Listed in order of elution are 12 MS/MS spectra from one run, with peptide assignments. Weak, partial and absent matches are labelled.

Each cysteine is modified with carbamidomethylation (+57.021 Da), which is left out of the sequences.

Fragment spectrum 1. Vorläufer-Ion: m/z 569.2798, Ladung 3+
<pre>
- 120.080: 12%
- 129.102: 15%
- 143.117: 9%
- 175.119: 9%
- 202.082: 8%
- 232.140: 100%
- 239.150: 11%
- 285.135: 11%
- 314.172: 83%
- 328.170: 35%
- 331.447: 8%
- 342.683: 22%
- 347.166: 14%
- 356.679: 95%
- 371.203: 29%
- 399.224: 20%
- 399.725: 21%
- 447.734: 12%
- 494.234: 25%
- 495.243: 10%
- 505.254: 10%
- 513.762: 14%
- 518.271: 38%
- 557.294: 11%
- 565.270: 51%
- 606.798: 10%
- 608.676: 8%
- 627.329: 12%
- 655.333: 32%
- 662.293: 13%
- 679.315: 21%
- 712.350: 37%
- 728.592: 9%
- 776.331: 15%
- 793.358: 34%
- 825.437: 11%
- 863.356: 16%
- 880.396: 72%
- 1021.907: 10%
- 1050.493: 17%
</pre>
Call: VRDFHGLSNNAFDGR isolated at M+1 [0.99]
Cleavages seen: 12 of 14 | Precursor neutral mass: 1704.818 Da (M+1 peak)
Peak annotations: {"175.119": "y(1)", "232.140": "y(2)", "347.166": "y(3)", "494.234": "y(4)", "565.270": "y(5)", "679.315": "y(6)", "793.358": "y(7)", "880.396": "y(8)", "1050.493": "y(10)", "371.203": "b(3)", "518.271": "b(4)", "655.333": "b(5)", "328.170": "b(5)^2", "712.350": "b(6)", "356.679": "b(6)^2", "825.437": "b(7)", "513.762": "b(9)^2", "662.293": "y(6)-NH3", "776.331": "y(7)-NH3", "863.356": "y(8)-NH3", "239.150": "b(2)-NH3", "120.080": "b(2)-NH3^2", "447.734": "b(8)-H2O^2", "202.082": "int(SN)", "285.135": "int(FH)"}

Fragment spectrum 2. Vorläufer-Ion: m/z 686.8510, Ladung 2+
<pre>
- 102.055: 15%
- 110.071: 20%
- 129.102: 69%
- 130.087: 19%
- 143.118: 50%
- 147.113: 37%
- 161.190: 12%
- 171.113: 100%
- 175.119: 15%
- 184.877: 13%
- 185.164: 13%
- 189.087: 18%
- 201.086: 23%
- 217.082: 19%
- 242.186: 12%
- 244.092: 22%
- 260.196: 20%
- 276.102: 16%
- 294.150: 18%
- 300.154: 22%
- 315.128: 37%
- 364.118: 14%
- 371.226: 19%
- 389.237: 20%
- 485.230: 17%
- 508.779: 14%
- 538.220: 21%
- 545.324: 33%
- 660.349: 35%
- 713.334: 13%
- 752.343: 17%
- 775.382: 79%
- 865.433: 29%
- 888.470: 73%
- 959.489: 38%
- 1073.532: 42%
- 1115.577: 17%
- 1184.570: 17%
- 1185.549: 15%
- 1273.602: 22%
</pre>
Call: VAENAIDN(deam)GVELK [0.99]
Mass error: -0.5 ppm | Cleavages seen: 11 of 12 | Precursor neutral mass: 1371.687 Da
Peak annotations: {"147.113": "y(1)", "260.196": "y(2)", "389.237": "y(3)", "545.324": "y(5)", "660.349": "y(6)", "775.382": "y(7)", "888.470": "y(8)", "959.489": "y(9)", "1073.532": "y(10)", "1273.602": "y(12)", "171.113": "b(2)", "300.154": "b(3)", "485.230": "b(5)", "713.334": "b(7)", "129.102": "y(1)-H2O", "130.087": "y(1)-NH3", "242.186": "y(2)-H2O", "371.226": "y(3)-H2O", "1184.570": "y(11)-H2O", "1185.549": "y(11)-NH3", "143.118": "a(2)", "201.086": "int(AE)", "244.092": "int(EN)", "315.128": "int(AEN)", "102.055": "E immonium"}

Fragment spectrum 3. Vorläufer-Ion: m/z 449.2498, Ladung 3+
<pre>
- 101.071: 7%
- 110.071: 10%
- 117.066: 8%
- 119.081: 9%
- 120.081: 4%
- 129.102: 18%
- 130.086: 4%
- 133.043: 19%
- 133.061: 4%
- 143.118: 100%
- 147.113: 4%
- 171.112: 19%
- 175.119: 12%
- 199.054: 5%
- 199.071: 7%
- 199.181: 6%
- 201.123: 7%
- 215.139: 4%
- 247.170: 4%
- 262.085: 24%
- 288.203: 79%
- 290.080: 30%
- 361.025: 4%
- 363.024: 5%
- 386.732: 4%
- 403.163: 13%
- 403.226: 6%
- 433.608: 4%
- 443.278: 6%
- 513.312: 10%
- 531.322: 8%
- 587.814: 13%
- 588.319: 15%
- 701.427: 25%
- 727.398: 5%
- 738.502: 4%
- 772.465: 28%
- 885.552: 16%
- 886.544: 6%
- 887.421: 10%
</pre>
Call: AVCELAGIKDIR isolated at M+1 [0.99]
Cleavages seen: 8 of 11 | Precursor neutral mass: 1344.728 Da (M+1 peak)
Peak annotations: {"175.119": "y(1)", "288.203": "y(2)", "403.226": "y(3)", "531.322": "y(4)", "701.427": "y(6)", "772.465": "y(7)", "386.732": "y(7)^2", "885.552": "y(8)", "443.278": "y(8)^2", "587.814": "y(10)^2", "171.112": "b(2)", "513.312": "y(4)-H2O", "143.118": "a(2)", "262.085": "int(CE-CO)", "290.080": "int(CE)", "403.163": "int(CEL)", "133.043": "C(cam) immonium", "588.319": "y(10)^2 isotope"}

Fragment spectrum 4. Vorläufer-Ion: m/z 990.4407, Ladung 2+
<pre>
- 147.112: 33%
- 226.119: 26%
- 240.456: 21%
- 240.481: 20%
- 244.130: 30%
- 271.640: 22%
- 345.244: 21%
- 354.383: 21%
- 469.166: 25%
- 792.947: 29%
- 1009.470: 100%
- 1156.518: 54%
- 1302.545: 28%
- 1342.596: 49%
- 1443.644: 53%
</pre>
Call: EYDKTGEFPAEMYEAAK isolated at M+1 [0.90]
Cleavages seen: 5 of 16 | Precursor neutral mass: 1978.867 Da (M+1 peak)
Peak annotations: {"147.112": "y(1)", "1009.470": "y(9)", "1156.518": "y(10)", "1342.596": "y(12)", "1443.644": "y(13)", "244.130": "int(DK)"}

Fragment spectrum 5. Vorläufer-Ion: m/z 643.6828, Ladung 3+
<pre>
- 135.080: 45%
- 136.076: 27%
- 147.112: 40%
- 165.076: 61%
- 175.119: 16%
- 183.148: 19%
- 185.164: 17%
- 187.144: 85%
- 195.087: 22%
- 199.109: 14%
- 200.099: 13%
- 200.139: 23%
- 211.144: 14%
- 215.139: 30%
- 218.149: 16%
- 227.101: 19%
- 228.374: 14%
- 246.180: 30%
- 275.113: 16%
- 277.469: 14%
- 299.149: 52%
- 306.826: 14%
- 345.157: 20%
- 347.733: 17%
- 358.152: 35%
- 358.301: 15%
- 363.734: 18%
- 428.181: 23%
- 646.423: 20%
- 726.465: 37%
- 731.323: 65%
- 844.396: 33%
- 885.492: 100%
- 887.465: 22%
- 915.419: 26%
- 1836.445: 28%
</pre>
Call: HGYPFEIAKPENSVIVK isolated at M+1 [0.99]
Cleavages seen: 8 of 16 | Precursor neutral mass: 1928.027 Da (M+1 peak)
Peak annotations: {"147.112": "y(1)", "246.180": "y(2)", "885.492": "y(8)", "195.087": "b(2)", "358.152": "b(3)", "731.323": "b(6)", "844.396": "b(7)", "915.419": "b(8)", "887.465": "y(16)-NH3^2", "136.076": "Y immonium"}

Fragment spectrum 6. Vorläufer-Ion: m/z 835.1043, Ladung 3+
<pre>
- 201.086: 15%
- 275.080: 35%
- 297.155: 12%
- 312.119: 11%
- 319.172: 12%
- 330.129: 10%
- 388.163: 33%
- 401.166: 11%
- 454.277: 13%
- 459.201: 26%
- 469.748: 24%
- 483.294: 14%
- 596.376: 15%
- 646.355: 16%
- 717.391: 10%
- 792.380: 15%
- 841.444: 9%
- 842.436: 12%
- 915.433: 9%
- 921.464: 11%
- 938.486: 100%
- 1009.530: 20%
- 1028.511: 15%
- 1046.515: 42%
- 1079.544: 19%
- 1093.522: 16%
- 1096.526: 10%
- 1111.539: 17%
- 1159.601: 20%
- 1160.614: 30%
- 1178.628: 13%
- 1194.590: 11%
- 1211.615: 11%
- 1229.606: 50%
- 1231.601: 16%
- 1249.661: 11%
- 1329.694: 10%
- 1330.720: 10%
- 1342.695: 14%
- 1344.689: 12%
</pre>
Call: EAEAYKGPSLIIGYAPCINHGIK isolated at M+2 [0.99]
Cleavages seen: 11 of 22 | Precursor neutral mass: 2502.291 Da (M+2 peak)
Peak annotations: {"454.277": "y(4)", "841.444": "y(7)", "938.486": "y(8)", "469.748": "y(8)^2", "1009.530": "y(9)", "1229.606": "y(11)", "1342.695": "y(12)", "201.086": "b(2)", "330.129": "b(3)", "401.166": "b(4)", "1046.515": "b(10)", "1159.601": "b(11)", "1329.694": "b(13)", "921.464": "y(8)-NH3", "312.119": "b(3)-H2O", "1028.511": "b(10)-H2O", "388.163": "int(CIN)", "1160.614": "b(11) isotope"}

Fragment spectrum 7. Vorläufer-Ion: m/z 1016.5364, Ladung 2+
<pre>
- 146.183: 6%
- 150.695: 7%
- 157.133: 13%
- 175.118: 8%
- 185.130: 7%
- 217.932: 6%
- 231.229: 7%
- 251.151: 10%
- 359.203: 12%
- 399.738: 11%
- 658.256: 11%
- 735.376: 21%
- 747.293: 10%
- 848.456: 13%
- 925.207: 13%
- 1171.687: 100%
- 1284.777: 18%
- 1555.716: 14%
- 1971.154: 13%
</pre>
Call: AIADSCELPLIIYNVPSR isolated at M+1 [0.90]
Cleavages seen: 7 of 17 | Precursor neutral mass: 2031.058 Da (M+1 peak)
Peak annotations: {"175.118": "y(1)", "359.203": "y(3)", "735.376": "y(6)", "848.456": "y(7)", "1171.687": "y(10)", "1284.777": "y(11)", "185.130": "b(2)", "747.293": "b(7)", "157.133": "a(2)"}

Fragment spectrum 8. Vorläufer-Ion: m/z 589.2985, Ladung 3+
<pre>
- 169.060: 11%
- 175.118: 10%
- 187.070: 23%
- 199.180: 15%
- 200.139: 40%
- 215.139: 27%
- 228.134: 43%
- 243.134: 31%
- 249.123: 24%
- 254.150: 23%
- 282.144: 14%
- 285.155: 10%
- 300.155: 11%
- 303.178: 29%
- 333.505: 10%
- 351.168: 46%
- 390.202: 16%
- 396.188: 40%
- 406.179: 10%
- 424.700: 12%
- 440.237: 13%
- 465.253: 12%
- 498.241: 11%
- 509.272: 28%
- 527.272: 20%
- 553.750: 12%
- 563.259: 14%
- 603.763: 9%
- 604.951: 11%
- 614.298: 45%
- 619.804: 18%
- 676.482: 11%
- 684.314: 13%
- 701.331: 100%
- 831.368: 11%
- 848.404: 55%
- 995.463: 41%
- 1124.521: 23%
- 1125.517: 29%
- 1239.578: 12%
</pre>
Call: EGLNILEFFSSSHGAR isolated at M+2 [0.99]
Cleavages seen: 11 of 15 | Precursor neutral mass: 1764.874 Da (M+2 peak)
Peak annotations: {"175.118": "y(1)", "303.178": "y(3)", "440.237": "y(4)", "527.272": "y(5)", "614.298": "y(6)", "701.331": "y(7)", "351.168": "y(7)^2", "848.404": "y(8)", "424.700": "y(8)^2", "995.463": "y(9)", "498.241": "y(9)^2", "1124.521": "y(10)", "187.070": "b(2)", "300.155": "b(3)", "684.314": "y(7)-NH3", "831.368": "y(8)-NH3", "553.750": "y(10)-H2O^2", "169.060": "b(2)-H2O", "282.144": "b(3)-H2O", "396.188": "b(4)-H2O", "509.272": "b(5)-H2O", "200.139": "int(LN-CO)", "215.139": "int(LE-CO)", "228.134": "int(LN)", "243.134": "int(LE)", "285.155": "int(GLN)", "390.202": "int(LEF)", "1125.517": "y(10) isotope"}

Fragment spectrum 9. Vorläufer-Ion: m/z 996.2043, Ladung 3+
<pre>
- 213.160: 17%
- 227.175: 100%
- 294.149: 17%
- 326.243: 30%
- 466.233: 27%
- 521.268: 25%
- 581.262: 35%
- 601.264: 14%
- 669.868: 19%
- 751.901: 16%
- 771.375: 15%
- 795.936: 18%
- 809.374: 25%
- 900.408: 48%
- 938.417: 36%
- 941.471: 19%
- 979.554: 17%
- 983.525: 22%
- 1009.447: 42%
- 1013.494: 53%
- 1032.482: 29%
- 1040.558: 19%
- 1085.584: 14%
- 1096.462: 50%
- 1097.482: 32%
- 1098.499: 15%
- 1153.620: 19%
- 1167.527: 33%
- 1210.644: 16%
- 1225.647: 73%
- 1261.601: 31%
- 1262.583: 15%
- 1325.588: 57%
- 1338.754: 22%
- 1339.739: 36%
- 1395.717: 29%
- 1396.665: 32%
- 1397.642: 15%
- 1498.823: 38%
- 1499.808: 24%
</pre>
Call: LIVFEHDSVLGNAPSWQLFDKVTIEK isolated at M+1 [0.90]
Cleavages seen: 7 of 25 | Precursor neutral mass: 2985.591 Da (M+1 peak)
Peak annotations: {"979.554": "y(8)", "795.936": "y(13)^2", "227.175": "b(2)", "326.243": "b(3)", "941.471": "b(8)", "1153.620": "b(10)", "1210.644": "b(11)", "1395.717": "b(13)"}

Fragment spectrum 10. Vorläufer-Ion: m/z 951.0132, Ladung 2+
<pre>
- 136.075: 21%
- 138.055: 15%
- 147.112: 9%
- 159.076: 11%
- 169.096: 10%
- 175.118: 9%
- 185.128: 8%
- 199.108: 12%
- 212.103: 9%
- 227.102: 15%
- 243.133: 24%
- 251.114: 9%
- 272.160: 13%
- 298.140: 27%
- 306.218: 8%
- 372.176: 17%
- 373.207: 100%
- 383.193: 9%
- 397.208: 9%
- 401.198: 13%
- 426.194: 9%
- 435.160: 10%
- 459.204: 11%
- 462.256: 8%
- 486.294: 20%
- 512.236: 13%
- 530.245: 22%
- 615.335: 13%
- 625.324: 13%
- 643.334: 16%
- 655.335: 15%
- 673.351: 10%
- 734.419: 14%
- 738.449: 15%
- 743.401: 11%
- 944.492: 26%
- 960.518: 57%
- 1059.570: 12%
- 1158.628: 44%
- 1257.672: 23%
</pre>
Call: SALEELVTLDTIEIPEK isolated at M+1 [0.99]
Cleavages seen: 11 of 16 | Precursor neutral mass: 1900.012 Da (M+1 peak)
Peak annotations: {"147.112": "y(1)", "373.207": "y(3)", "486.294": "y(4)", "615.335": "y(5)", "944.492": "y(8)", "1158.628": "y(10)", "159.076": "b(2)", "272.160": "b(3)", "401.198": "b(4)", "530.245": "b(5)", "643.334": "b(6)", "383.193": "b(4)-H2O", "512.236": "b(5)-H2O", "625.324": "b(6)-H2O", "185.128": "int(AL)", "199.108": "int(PE-CO)", "227.102": "int(PE)", "243.133": "int(LE)", "372.176": "int(LEE)", "459.204": "int(DTIE)"}

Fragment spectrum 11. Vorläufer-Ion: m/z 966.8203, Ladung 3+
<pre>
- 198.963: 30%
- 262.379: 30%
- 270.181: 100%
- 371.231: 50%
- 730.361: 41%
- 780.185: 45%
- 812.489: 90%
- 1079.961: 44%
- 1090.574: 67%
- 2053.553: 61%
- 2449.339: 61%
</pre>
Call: GIVFPGSEIYDGLANSWDYGPIGVEIK isolated at M+2 [0.55] / none of these [0.45]
Precursor neutral mass: 2897.439 Da (M+2 peak)
Peak annotations: {"812.489": "y(8)", "1090.574": "y(10)", "270.181": "b(3)", "371.231": "y(3)-H2O", "730.361": "y(13)-H2O^2"}

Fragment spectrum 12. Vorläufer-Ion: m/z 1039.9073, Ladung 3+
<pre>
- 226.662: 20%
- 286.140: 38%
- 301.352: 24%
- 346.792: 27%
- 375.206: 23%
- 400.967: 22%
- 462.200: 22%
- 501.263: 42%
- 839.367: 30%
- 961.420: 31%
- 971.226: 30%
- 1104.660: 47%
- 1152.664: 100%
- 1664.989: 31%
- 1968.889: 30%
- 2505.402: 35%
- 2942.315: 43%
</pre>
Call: VGEYDAGFATGLSAISLALKPVLIAGTPEQK isolated at M+1 [0.60] / none of these [0.40]
Precursor neutral mass: 3116.700 Da (M+1 peak)
Peak annotations: {"501.263": "y(4)", "1152.664": "y(11)", "1664.989": "y(16)", "286.140": "b(3)", "839.367": "b(8)"}

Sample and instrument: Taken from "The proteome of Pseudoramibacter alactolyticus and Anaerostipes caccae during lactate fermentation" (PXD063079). The study's record names Anaerostipes caccae and Pseudoramibacter alactolyticus. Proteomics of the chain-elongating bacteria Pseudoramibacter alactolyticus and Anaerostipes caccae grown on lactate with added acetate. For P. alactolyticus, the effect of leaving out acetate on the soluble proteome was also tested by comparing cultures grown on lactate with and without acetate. Recorded for this sample: material: cells; time: mid-exponential phase. The digest was prepared with trypsin. The mass spectrometer used was Q Exactive, with HCD as the fragmentation method.